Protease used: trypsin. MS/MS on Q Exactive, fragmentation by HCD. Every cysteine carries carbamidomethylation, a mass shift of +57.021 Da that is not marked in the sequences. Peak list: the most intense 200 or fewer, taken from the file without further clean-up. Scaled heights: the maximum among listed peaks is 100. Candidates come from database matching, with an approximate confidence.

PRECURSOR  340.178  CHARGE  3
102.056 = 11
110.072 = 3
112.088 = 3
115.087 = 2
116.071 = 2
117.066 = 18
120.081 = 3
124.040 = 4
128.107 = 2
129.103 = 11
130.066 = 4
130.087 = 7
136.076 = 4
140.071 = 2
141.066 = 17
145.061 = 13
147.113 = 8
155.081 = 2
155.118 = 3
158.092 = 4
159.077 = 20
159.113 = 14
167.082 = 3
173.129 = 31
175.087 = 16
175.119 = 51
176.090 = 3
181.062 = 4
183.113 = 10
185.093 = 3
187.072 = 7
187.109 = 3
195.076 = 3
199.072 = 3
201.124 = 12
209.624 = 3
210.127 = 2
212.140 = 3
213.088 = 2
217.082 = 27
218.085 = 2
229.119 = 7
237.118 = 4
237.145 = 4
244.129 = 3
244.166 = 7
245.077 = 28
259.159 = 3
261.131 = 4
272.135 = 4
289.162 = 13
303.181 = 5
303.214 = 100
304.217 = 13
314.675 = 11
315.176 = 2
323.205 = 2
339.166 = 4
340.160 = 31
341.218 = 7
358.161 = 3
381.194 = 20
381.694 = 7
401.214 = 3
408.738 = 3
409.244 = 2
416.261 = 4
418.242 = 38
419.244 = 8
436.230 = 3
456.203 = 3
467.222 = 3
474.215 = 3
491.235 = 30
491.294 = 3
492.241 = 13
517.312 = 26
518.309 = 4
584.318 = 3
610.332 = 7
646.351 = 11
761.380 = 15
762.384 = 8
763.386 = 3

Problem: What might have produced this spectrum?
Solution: GSIDEVDKR (secure)

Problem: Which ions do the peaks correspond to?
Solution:
y1	175.119
y2	303.214
y3	418.242
y3^2	209.624
y4	517.312
y4^2	259.159
y5	646.351
y6	761.380
y6^2	381.194
b2	145.061
y1-NH3	158.092
y3-NH3	401.214
y5-H2O^2	314.675
a2	117.066
internal SI-CO	173.129
internal SI-H2O	183.113
internal SI	201.124
internal DE-CO	217.082
internal ID	229.119
internal DK	244.129
internal DE	245.077
internal IDE	358.161
imm E	102.056
imm R-NH3	112.088
y3^2 M+1	210.127
internal DE-CO M+1	218.085
y2 M+1	304.217
y5-H2O^2 M+1	315.176
y6^2 M+1	381.694
y3 M+1	419.244
y6 M+1	762.384
y6 M+2	763.386

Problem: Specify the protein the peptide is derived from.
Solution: 26S proteasome non-ATPase regulatory subunit 13 (PSMD13, Q9UNM6), residues 322 to 330.

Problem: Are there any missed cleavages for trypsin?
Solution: Yes; the enzyme missed 1, after K8.

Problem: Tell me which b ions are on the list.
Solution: b2.